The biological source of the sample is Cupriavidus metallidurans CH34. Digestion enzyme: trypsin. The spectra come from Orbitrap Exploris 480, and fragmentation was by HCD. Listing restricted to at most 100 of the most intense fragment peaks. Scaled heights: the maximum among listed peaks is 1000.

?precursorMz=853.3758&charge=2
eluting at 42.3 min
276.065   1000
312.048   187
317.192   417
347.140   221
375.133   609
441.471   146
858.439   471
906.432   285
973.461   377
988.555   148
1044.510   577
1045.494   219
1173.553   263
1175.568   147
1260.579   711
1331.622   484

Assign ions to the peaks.
- y3, 317.192
- y9, 858.439
- y10, 973.461
- y11, 1044.510
- y12, 1173.553
- y13, 1260.579
- y14, 1331.622
- b2, 276.065
- b3, 375.133
- a3, 347.140

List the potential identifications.
C[+57.0215]DVASEADGQAAVDAAR, near certain

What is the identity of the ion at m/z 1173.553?
m/z 1173.553 is due to y12, that is, the last 12 residues (EADGQAAVDAAR), charge 1+.

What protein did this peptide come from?
Short-chain alcohol dehydrogenase/3-hydroxyacyl-CoA dehydrogenase (Rmet_0531, Q1LR09), residues 56 to 72.